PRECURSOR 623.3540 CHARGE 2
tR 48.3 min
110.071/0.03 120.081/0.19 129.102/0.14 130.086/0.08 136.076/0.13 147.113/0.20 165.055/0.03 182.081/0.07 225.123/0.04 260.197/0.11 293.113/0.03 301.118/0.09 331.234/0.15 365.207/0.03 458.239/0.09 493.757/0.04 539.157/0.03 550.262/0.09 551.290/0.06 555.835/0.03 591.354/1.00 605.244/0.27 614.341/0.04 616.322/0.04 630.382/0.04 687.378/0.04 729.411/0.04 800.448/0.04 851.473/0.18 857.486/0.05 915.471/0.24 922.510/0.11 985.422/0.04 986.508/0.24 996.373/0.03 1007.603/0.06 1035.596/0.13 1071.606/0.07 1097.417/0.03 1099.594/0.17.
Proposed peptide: VRM[Oxidation]NVLADALK
Est. probability: 99%
Modified residues: oxidation on M3
Formula: C53H96N16O16S
Calculated mass: 1244.6911 Da
Backbone bonds with an ion: 6 of 10
Taxon: Homo sapiens
Precursor neutral mass: 1244.693 Da
Fragment matches: 129.10 [y1-H2O], 130.09 [y1-NH3], 147.11 [y1], 260.20 [y2], 331.23 [y3], 365.21 [b6^2], 458.24 [b8^2], 493.76 [b9^2], 591.35 [precursor-CH4SO^2], 614.34 [precursor-H2O^2], 616.32 [b5], 630.38 [y6], 729.41 [b6], 800.45 [b7], 851.47 [b8-CH4SO], 915.47 [b8], 922.51 [b9-CH4SO], 986.51 [b9], 1035.60 [b10-CH4SO], 1099.59 [b10]

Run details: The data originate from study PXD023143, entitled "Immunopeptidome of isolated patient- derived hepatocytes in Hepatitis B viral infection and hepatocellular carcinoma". Source organism: Homo sapiens. Conditions of this sample: extract: HLA-I bound peptides (immunoprecipitation). Prep note: protease digestion skipped. The mass spectrometer used was Orbitrap Fusion Lumos, with HCD as the fragmentation method.